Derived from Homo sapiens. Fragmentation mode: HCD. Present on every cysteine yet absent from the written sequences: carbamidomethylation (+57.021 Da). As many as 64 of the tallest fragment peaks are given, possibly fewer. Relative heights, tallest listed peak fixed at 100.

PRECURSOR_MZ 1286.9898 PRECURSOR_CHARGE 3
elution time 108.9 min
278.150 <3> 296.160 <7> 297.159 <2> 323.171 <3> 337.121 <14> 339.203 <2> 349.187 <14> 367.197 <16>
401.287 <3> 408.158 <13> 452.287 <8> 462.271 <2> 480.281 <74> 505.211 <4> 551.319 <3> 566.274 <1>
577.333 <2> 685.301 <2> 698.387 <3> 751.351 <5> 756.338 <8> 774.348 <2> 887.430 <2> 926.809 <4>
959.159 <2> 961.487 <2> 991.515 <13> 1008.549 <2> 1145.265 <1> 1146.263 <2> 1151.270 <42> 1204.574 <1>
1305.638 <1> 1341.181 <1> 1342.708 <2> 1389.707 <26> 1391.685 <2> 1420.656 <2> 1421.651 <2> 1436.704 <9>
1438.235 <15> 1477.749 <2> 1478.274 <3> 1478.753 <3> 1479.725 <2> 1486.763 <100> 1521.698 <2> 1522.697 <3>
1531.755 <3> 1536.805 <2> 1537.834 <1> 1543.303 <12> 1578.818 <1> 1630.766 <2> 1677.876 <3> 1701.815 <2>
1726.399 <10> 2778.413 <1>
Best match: (ac)-M(ox)FAPPTALPPPPPLTSGSLQVAGHPAGSTYSEQDILR
How sure: 90%
Runners-up: n/a
Mods: acetylation on the N-terminus and oxidation on M1; Precursor mass error: +4.6 ppm; Share of listed intensity explained: 79%; From protein: Autism susceptibility gene 2 protein (AUTS2, Q8WXX7); Position in protein: 459-495; Measured neutral mass: 3857.948 Da; Order not fixed by the main ion series: M1-F2, P5-T6, P12-V21, A22-H24, P25-D34, I35-R37
Marked peaks: {"401.287": "y3", "1436.704": "y13", "1701.815": "y16", "1341.181": "y26++", "2778.413": "y27", "1389.707": "y27++", "1438.235": "y28++", "1486.763": "y29++", "1543.303": "y30++", "1578.818": "y31++", "1677.876": "y33++", "1726.399": "y34++", "1151.270": "y34+++", "337.121": "b2", "408.158": "b3", "505.211": "b4", "774.348": "b7", "887.430": "b8", "1477.749": "y29-H2O++", "685.301": "b6-H2O", "756.338": "b7-H2O", "278.150": "int(PPT-H2O)", "296.160": "int(PPT)", "367.197": "int(APPT)", "480.281": "int(PPTAL)", "577.333": "int(PPTALP)"}